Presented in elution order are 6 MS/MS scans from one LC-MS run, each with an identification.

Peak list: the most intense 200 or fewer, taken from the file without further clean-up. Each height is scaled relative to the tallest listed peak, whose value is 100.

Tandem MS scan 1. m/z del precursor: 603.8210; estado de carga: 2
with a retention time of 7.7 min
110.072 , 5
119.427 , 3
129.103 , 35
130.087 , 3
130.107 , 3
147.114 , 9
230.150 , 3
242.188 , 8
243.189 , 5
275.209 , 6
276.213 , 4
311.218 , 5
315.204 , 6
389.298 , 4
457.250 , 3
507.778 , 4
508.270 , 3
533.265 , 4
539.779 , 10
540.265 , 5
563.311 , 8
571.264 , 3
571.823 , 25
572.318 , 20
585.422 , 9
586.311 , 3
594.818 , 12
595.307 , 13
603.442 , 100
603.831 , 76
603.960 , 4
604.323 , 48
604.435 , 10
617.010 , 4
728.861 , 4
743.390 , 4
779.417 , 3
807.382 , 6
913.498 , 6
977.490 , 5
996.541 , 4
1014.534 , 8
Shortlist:
1) KTGIHVNYM(ox)K, 99%
PTMs: oxidation on M9 | Molecular formula: C53H87N15O15S | Protein match: Family 1 extracellular solute-binding protein (DEACI_1562, A0A8S0W7L6) | Location: 69-78
Peaks accounted for: 147.114 -> y1+, 571.264 -> y4+, 807.382 -> y6+, 977.490 -> y8+, 539.779 -> y9++, 230.150 -> b2+, 913.498 -> b8+, 457.250 -> b8++, 129.103 -> y1-H2O+, 130.087 -> y1-NH3+, 743.390 -> y6-CH4SO+, 507.778 -> y9-CH4SO++, 571.823 -> prec-CH4SO++, 594.818 -> prec-H2O++, 595.307 -> prec-NH3++, 110.072 -> immonium H, 130.107 -> y1-H2O+ 13C

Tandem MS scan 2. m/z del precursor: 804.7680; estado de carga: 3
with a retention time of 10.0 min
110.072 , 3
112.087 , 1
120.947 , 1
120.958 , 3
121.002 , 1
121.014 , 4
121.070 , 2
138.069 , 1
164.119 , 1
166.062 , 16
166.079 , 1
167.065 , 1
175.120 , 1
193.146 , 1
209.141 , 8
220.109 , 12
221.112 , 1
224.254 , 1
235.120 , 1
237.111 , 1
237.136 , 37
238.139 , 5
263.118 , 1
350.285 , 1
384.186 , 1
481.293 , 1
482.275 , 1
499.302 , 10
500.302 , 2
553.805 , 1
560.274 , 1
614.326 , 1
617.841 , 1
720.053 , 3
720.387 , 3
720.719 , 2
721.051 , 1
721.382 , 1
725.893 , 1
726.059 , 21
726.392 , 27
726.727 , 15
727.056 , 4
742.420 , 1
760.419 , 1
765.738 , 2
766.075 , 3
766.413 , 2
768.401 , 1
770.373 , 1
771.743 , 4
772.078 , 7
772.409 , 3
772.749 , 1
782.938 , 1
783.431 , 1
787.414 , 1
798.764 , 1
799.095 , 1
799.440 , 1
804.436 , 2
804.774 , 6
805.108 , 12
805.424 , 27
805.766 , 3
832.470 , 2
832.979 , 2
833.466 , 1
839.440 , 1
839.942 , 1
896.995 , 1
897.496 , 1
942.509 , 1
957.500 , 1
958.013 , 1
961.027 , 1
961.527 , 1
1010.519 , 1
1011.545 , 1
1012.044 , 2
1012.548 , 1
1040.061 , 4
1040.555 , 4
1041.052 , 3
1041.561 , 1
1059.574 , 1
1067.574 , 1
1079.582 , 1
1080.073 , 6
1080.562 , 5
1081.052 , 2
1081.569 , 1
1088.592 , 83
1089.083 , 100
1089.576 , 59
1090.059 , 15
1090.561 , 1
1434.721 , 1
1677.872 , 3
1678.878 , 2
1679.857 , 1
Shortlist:
1) VHPGTQEVRPQIQAEKDQPVR, 90%
PTMs: none | Molecular formula: C103H170N34O33 | Protein match: FtsK gamma domain protein (DEACI_2087, A0A8S0X574) | Location: 287-307
Peaks accounted for: 175.120 -> y1+, 499.302 -> y4+, 614.326 -> y5+, 742.420 -> y6+, 942.509 -> y8+, 782.938 -> y13++, 832.470 -> y14++, 896.995 -> y15++, 961.027 -> y16++, 1011.545 -> y17++, 1040.061 -> y18++, 1088.592 -> y19++, 726.059 -> y19+++, 771.743 -> y20+++, 237.136 -> b2+, 957.500 -> b17++, 481.293 -> y4-H2O+, 482.275 -> y4-NH3+, 1079.582 -> y19-H2O++, 1080.073 -> y19-NH3++, 209.141 -> a2+, 798.764 -> prec-H2O+++, 799.095 -> prec-NH3+++, 804.774 -> prec+++, 235.120 -> internal HP, 110.072 -> immonium H, 112.087 -> immonium R-NH3, 238.139 -> b2+ 13C, 500.302 -> y4+ 13C, 726.392 -> y19+++ 13C, 726.727 -> y19+++ 13C2, 727.056 -> y19+++ 13C3, 772.078 -> y20+++ 13C, 772.409 -> y20+++ 13C2, 772.749 -> y20+++ 13C3, 805.108 -> prec+++ 13C, 832.979 -> y14++ 13C, 897.496 -> y15++ 13C, 961.527 -> y16++ 13C, 1012.044 -> y17++ 13C, 1012.548 -> y17++ 13C2, 1040.555 -> y18++ 13C, 1041.052 -> y18++ 13C2, 1041.561 -> y18++ 13C3

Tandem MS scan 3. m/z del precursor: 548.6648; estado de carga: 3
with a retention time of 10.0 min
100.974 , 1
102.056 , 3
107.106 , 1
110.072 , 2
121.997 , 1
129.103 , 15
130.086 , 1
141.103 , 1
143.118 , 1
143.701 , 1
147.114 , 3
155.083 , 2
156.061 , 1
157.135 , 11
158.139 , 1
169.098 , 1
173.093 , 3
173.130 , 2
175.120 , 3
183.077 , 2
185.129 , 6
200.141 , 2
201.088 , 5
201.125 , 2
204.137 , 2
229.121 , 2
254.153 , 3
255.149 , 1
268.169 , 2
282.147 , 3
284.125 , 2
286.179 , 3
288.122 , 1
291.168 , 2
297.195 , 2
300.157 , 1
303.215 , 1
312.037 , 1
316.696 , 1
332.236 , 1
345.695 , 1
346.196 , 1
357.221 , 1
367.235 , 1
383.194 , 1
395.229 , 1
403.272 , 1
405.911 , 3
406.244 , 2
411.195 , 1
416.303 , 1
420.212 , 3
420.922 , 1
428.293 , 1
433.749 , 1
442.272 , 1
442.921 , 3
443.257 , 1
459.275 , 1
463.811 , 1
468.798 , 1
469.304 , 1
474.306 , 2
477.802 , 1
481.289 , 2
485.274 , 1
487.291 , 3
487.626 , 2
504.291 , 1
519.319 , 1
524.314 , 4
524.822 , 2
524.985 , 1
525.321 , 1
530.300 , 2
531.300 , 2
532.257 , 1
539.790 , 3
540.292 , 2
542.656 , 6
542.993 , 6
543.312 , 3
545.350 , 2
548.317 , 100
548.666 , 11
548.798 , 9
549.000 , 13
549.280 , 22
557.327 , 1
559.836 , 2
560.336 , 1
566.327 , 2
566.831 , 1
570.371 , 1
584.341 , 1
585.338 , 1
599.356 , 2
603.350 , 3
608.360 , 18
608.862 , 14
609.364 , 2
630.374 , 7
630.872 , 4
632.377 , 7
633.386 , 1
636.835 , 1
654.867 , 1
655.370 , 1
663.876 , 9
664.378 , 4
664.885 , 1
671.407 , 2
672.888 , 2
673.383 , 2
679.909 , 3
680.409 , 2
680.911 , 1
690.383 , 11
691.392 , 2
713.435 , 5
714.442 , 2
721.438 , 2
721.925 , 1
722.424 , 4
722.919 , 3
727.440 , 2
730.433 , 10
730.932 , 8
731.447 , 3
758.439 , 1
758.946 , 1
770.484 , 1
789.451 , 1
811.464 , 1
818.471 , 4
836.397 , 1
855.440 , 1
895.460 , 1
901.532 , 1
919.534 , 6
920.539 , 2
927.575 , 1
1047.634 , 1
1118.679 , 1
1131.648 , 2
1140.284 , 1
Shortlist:
1) ALTVKVDKVSEAAKGK, 99%
PTMs: none | Molecular formula: C72H130N20O23 | Protein match: Large ribosomal subunit protein uL15 (rplO, A0A8S0X3J8) | Location: 121-136
Peaks accounted for: 147.114 -> y1+, 204.137 -> y2+, 403.272 -> y4+, 474.306 -> y5+, 603.350 -> y6+, 690.383 -> y7+, 345.695 -> y7++, 789.451 -> y8+, 395.229 -> y8++, 459.275 -> y9++, 1131.648 -> y11+, 566.327 -> y11++, 630.374 -> y12++, 679.909 -> y13++, 730.433 -> y14++, 487.291 -> y14+++, 524.985 -> y15+++, 185.129 -> b2+, 286.179 -> b3+, 727.440 -> b7+, 477.802 -> b9++, 129.103 -> y1-H2O+, 130.086 -> y1-NH3+, 557.327 -> y11-H2O++, 721.925 -> y14-NH3++, 268.169 -> b3-H2O+, 367.235 -> b4-H2O+, 468.798 -> b9-H2O++, 157.135 -> a2+, 542.656 -> prec-H2O+++, 548.666 -> prec+++, 288.122 -> internal SEA, 428.293 -> internal TVKV, 442.272 -> internal VKVD, 102.056 -> immonium E, 158.139 -> a2+ 13C, 469.304 -> b9-H2O++ 13C, 487.626 -> y14+++ 13C, 525.321 -> y15+++ 13C, 542.993 -> prec-H2O+++ 13C, 549.000 -> prec+++ 13C, 566.831 -> y11++ 13C, 630.872 -> y12++ 13C, 680.409 -> y13++ 13C, 680.911 -> y13++ 13C2, 691.392 -> y7+ 13C, 730.932 -> y14++ 13C
Likely co-fragmented peptide: EAVEPAKTSVSELKR [z=3] - 175.120 -> y1+, 201.088 -> b2+, 300.157 -> b3+, 303.215 -> y2+, 416.303 -> y3+, 632.377 -> y5+, 731.447 -> y6+, 919.534 -> y8+

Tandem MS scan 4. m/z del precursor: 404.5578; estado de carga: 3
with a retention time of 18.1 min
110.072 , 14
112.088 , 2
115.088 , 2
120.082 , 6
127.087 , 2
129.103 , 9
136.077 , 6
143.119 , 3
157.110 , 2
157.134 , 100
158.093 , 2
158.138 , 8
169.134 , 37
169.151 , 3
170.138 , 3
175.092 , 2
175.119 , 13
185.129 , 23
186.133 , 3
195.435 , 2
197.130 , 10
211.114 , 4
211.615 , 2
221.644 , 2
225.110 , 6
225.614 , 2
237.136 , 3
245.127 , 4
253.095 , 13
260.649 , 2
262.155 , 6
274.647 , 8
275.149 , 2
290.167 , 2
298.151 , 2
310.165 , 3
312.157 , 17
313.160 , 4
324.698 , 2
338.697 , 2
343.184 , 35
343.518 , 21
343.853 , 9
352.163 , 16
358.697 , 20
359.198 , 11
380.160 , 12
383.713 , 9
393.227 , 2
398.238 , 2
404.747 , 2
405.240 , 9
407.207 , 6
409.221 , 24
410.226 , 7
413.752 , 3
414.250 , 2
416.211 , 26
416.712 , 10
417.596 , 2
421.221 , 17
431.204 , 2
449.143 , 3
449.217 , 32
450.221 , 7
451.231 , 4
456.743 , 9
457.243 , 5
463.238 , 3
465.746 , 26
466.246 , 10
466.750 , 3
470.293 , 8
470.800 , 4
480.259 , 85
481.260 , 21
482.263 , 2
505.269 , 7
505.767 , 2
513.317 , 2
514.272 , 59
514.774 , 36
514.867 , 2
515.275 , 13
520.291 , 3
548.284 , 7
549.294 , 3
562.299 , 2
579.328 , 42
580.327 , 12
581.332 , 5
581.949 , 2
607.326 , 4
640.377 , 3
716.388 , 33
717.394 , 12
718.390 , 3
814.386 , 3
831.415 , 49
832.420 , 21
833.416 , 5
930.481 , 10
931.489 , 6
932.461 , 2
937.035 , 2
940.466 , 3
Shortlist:
1) ALPVDHVAFSR, 99%
PTMs: none | Molecular formula: C55H86N16O15 | Protein match: 2Fe-2S ferredoxin-type iron-sulfur binding domain protein (DEACI_1433, A0A8S0X4H8) | Location: 144-154
Peaks accounted for: 175.119 -> y1+, 262.155 -> y2+, 409.221 -> y3+, 480.259 -> y4+, 579.328 -> y5+, 290.167 -> y5++, 716.388 -> y6+, 358.697 -> y6++, 831.415 -> y7+, 416.211 -> y7++, 930.481 -> y8+, 465.746 -> y8++, 514.272 -> y9++, 343.184 -> y9+++, 185.129 -> b2+, 157.110 -> y1-H2O+, 158.093 -> y1-NH3+, 245.127 -> y2-NH3+, 562.299 -> y5-NH3+, 814.386 -> y7-NH3+, 407.207 -> y7-H2O++, 456.743 -> y8-H2O++, 505.269 -> y9-H2O++, 157.134 -> a2+, 169.134 -> internal PV-CO, 197.130 -> internal PV, 237.136 -> internal HV, 253.095 -> internal DH, 312.157 -> internal PVD, 352.163 -> internal VDH, 449.217 -> internal PVDH, 451.231 -> internal VDHV, 548.284 -> internal PVDHV, 110.072 -> immonium H, 112.088 -> immonium R-NH3, 120.082 -> immonium F, 158.138 -> a2+ 13C, 170.138 -> internal PV-CO 13C, 186.133 -> b2+ 13C, 313.160 -> internal PVD 13C, 343.518 -> y9+++ 13C, 343.853 -> y9+++ 13C2, 359.198 -> y6++ 13C, 410.226 -> y3+ 13C, 416.712 -> y7++ 13C, 450.221 -> internal PVDH 13C, 457.243 -> y8-H2O++ 13C, 466.246 -> y8++ 13C, 466.750 -> y8++ 13C2, 481.260 -> y4+ 13C, 482.263 -> y4+ 13C2, 505.767 -> y9-H2O++ 13C, 514.774 -> y9++ 13C, 515.275 -> y9++ 13C2, 580.327 -> y5+ 13C, 581.332 -> y5+ 13C2, 717.394 -> y6+ 13C, 832.420 -> y7+ 13C, 833.416 -> y7+ 13C2, 931.489 -> y8+ 13C

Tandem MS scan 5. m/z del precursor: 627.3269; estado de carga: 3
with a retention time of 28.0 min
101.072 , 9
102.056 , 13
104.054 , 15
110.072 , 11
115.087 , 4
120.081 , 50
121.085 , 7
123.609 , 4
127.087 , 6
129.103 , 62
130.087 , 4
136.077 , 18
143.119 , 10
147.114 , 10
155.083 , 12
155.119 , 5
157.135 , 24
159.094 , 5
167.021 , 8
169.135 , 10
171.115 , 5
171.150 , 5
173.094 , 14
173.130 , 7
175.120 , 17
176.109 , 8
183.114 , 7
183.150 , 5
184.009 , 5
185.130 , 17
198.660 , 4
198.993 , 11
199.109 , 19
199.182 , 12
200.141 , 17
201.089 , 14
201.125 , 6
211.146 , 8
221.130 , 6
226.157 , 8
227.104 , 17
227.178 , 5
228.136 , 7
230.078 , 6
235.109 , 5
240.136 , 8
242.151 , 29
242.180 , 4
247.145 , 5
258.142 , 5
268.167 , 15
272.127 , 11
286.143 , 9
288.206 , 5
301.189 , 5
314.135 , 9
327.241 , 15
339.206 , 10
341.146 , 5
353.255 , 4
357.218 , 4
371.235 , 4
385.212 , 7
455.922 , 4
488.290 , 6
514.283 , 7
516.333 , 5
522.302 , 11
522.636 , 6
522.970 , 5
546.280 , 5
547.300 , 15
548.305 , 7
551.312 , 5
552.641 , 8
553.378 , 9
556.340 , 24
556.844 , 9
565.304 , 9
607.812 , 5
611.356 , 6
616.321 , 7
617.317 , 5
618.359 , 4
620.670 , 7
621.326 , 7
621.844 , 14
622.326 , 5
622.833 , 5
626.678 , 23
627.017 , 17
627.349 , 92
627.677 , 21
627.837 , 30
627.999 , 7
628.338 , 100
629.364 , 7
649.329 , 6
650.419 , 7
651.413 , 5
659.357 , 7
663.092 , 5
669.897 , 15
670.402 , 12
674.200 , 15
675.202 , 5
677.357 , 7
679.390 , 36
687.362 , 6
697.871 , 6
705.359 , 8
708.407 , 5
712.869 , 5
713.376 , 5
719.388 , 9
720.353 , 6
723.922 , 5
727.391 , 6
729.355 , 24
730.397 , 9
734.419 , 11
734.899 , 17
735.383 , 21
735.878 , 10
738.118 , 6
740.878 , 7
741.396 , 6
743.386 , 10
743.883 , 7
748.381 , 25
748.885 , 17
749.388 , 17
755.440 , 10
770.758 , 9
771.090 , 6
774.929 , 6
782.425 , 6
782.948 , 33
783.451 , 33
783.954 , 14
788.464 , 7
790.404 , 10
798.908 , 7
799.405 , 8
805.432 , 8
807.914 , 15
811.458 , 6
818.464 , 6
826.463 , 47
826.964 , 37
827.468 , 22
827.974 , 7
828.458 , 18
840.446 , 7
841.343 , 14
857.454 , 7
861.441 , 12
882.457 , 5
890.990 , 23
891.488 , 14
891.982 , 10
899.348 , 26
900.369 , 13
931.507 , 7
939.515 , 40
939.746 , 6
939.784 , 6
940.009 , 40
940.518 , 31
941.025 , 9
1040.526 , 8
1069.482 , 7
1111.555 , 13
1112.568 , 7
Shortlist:
1) EAAIAEAIAFKETEMQK, 90%
PTMs: none | Molecular formula: C82H134N20O28S | Protein match: Flotillin, C-terminal domain protein (DEACI_0823, A0A8S0WWC2) | Location: 199-215
Peaks accounted for: 147.114 -> y1+, 1040.526 -> y8+, 1111.555 -> y9+, 712.869 -> y12++, 748.381 -> y13++, 201.089 -> b2+, 272.127 -> b3+, 385.212 -> b4+, 840.446 -> b9+, 622.833 -> b12++, 129.103 -> y1-H2O+, 130.087 -> y1-NH3+, 102.056 -> a1+, 173.094 -> a2+, 357.218 -> a4+, 621.326 -> prec-H2O+++, 101.072 -> immonium Q, 104.054 -> immonium M, 120.081 -> immonium F, 121.085 -> immonium F 13C, 713.376 -> y12++ 13C, 748.885 -> y13++ 13C, 749.388 -> y13++ 13C2, 1112.568 -> y9+ 13C

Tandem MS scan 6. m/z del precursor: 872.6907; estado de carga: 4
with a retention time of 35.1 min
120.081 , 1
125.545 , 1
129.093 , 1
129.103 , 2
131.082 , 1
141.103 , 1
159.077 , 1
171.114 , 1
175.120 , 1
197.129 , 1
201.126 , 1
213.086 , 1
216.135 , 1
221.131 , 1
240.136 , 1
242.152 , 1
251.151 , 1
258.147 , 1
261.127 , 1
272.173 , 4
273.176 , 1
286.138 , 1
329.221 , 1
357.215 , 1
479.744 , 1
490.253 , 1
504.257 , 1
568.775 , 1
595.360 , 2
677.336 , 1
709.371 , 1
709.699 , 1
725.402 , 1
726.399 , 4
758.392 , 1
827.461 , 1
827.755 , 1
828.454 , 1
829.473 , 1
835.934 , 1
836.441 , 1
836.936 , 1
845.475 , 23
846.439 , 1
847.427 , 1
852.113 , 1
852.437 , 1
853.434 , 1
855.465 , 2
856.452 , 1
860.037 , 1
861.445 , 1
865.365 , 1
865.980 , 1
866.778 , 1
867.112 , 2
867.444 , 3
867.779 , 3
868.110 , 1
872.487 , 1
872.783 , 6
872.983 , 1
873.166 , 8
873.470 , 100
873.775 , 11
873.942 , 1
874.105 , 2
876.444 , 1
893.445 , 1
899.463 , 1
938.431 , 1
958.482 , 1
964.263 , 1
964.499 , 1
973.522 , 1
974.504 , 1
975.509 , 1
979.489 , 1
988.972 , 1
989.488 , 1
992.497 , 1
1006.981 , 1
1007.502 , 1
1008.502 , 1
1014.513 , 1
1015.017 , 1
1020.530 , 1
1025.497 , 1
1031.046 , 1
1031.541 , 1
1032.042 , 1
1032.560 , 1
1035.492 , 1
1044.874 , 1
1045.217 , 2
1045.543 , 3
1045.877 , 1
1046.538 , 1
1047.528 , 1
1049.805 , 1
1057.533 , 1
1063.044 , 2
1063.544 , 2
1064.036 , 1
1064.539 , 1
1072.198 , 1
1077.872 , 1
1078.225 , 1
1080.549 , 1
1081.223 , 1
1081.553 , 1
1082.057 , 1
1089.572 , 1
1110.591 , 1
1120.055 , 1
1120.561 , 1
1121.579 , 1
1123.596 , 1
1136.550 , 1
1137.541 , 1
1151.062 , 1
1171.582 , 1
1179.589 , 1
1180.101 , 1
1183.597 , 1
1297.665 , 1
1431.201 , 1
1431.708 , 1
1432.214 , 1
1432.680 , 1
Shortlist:
1) SAVANAEHNLELNPDELFVTRIYVDQGPTM(ox)K, 90%
PTMs: oxidation on M30 | Molecular formula: C152H239N41O51S | Protein match: Large ribosomal subunit protein uL22 (rplV, A0A8S0XAN2) | Location: 53-83
Peaks accounted for: 677.336 -> y6+, 835.934 -> y14++, 1014.513 -> y17++, 1063.044 -> y18++, 1120.055 -> y19++, 827.755 -> y21+++, 1297.665 -> y22++, 159.077 -> b2+, 258.147 -> b3+, 1007.502 -> b10+, 504.257 -> b10++, 1136.550 -> b11+, 568.775 -> b11++, 899.463 -> b24+++, 129.103 -> y1-H2O+, 1031.046 -> y18-CH4SO++, 240.136 -> b3-H2O+, 989.488 -> b10-H2O+, 131.082 -> a2+, 120.081 -> immonium F, 836.441 -> y14++ 13C, 836.936 -> y14++ 13C2, 1008.502 -> b10+ 13C, 1015.017 -> y17++ 13C, 1031.541 -> y18-CH4SO++ 13C, 1032.042 -> y18-CH4SO++ 13C2, 1063.544 -> y18++ 13C, 1064.036 -> y18++ 13C2, 1064.539 -> y18++ 13C3, 1120.561 -> y19++ 13C

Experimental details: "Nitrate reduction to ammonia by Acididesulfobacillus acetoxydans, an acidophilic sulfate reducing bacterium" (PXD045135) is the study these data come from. The sample originates from Acididesulfobacillus acetoxydans. Cells sonicated, proteins reduced, alkylated, captured by protein aggregation capture, trypsin digested, C8 cleanup; nanoLC EASY-nLC1000 C18 50 min gradient, Orbitrap Exploris 480 DDA, MaxQuant LFQ. Recorded for this sample: strain: DSM 29876; material: cells; medium: anoxic basal medium with glycerol and yeast extract; time: mid-exponential phase; treatment: sulfate as electron acceptor (20 mM sulfate). Digest: trypsin. Fragmentation: HCD; instrument: Orbitrap Exploris 480.